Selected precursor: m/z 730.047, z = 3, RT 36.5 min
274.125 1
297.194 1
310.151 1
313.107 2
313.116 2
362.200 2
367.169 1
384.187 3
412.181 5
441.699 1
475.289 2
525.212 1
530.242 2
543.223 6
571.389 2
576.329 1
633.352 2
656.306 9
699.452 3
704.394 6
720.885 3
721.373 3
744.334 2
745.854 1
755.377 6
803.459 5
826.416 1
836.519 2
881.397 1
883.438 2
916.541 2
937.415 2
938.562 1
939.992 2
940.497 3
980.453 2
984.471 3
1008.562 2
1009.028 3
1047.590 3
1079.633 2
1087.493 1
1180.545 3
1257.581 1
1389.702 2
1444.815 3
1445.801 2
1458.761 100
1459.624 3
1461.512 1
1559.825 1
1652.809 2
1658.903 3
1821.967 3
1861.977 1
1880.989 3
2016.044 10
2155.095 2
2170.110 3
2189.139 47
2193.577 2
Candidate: ATHGYVDHVEAATHQLLIGR
Confidence in the match: confident, 99%
Modified residues: none
Chemical formula: C96H150N30O29
Bond coverage: 13 of 19
Protein: Alpha/beta hydrolase family protein (CCNA_03409, A0A0H3CD12)
Residues: 279-298
Organism: Caulobacter vibrioides
Precursor neutral mass: 2187.119 Da
Order not fixed by the main ion series: A1-T2, A12-T13, L16-R20
Fragment annotation: 2016.044 = y18, 699.452 = y6, 1180.545 = b11, 1821.967 = y16, 1444.815 = y13, 940.497 = y17^2 isotope, 1658.903 = y15, 571.389 = y5, 836.519 = y7, 1079.633 = y10, 980.453 = b9, 939.992 = y17^2, 744.334 = b7, 530.242 = b5, 1861.977 = y17-NH3, 310.151 = b3, 367.169 = b4, 1559.825 = y14, 881.397 = b8

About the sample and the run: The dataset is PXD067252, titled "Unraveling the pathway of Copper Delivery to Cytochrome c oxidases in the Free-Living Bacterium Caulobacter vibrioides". The sample was sourced from Caulobacter vibrioides NA1000. Washed cell pellets lysed by pressure disruption with 0.01% SDS; FASP with DTT/iodoacetamide and overnight trypsin digestion; nanoElute C18 25 cm nano-LC coupled to timsTOF Pro, DDA-PASEF, Mascot search. Experimental condition: strain: NA1000; material: whole cells. Proteins were proteolysed with trypsin. Spectra were acquired on timsTOF Pro.